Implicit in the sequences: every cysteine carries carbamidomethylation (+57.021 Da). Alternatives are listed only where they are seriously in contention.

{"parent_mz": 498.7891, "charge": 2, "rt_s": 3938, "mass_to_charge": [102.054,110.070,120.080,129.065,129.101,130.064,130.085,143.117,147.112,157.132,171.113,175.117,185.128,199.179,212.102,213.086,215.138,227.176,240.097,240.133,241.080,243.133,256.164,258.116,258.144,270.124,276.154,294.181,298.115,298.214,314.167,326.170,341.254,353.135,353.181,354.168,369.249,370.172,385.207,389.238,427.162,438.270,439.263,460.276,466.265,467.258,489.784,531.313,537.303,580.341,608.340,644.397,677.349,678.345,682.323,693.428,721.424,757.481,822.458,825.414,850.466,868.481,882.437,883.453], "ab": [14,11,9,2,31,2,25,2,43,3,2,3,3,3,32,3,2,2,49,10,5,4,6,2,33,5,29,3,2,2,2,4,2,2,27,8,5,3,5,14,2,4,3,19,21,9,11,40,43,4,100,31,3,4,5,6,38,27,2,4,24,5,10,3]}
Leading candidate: SLAAPPALEK
Confidence: moderate, 75%
Annotation:
147.112 → y1
276.154 → y2
389.238 → y3
460.276 → y4
537.303 → b6
608.340 → b7
721.424 → b8
850.466 → b9
129.101 → y1-H2O
130.085 → y1-NH3
258.144 → y2-H2O
580.341 → a7
693.428 → a8
489.784 → p-H2O++
157.132 → LA-CO internal
185.128 → LA internal
215.138 → LE-CO internal
240.133 → AAP internal
243.133 → LE internal
256.164 → LAA internal
102.054 → imm. E

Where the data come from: Sample origin: Homo sapiens. Sample details: material: retinal pigment epithelium, organelle-enriched fraction; clinical group: early AMD (Minnesota Grading System stage 2). Proteolytic enzyme: trypsin. These spectra were measured on Orbitrap Fusion Lumos.